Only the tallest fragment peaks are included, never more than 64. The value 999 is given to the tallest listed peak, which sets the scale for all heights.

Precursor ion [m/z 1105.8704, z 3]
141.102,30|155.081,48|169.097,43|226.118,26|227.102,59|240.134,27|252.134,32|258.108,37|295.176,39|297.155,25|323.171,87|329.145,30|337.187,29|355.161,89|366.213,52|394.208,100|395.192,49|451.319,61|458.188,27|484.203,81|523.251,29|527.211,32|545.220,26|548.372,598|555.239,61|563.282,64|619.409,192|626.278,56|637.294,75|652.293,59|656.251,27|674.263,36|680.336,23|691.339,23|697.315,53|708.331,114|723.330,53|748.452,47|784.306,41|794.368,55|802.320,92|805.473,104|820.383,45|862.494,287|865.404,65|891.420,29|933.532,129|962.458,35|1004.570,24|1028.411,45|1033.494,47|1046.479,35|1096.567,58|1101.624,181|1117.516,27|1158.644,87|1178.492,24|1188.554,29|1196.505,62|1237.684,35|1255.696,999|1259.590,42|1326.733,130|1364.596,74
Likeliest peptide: SEGAAEEQPEPAPAPEQEAAAPGPAAGGEAPK[+304.2071] 0.99
Intensity explained: 84%
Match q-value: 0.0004
Protein: Brain acid soluble protein 1 (Basp1, Q05175)
Protein's organism: Rattus norvegicus
Neutral mass: 3314.589 Da
Order not fixed by the main ion series: S1-E6, P9-E10, P11-A12, P13-A14, P15-A20
Interpreted peaks:
ion	m/z
y1	451.32
y2	548.37
y3	619.41
y4	748.45
y5	805.47
y6	862.49
y7	933.53
y8	1004.57
y9	1101.62
y10	1158.64
y11	1255.70
y12	1326.73
b6	545.22
b7	674.26
b8	802.32
b10	1028.41
b12	1196.51
b14	1364.60
y4-NH3 2+	366.21
y11-H2O	1237.68
b6-H2O	527.21
b7-H2O	656.25
b8-H2O	784.31
b12-H2O	1178.49
int(PA-CO)	141.10
int(PG)	155.08
int(PA)	169.10
int(QP)	226.12
int(PE)	227.10
int(APA)	240.13
int(PGP)	252.13
int(EQ)	258.11
int(AAPG)	297.16
int(APGP)	323.17
int(QEA)	329.15
int(PAPA)	337.19
int(EQP)	355.16
int(PGPAA)	394.21
int(PEPA)	395.19
int(AEEQ)	458.19
int(EEQP)	484.20
int(PAPEQ)	523.25
int(PEQEA)	555.24
int(PEPAPA)	563.28
int(PEQEAA)	626.28
int(PAPEQE)	652.29

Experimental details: The biological source of the sample is Rattus norvegicus. Conditions of this sample: material: hippocampus; time: young adult (8 weeks old at start); tmt mix: ethanol gavage and water gavage rats; fraction: 21. Protease: trypsin. Instrument of acquisition: Q Exactive HF.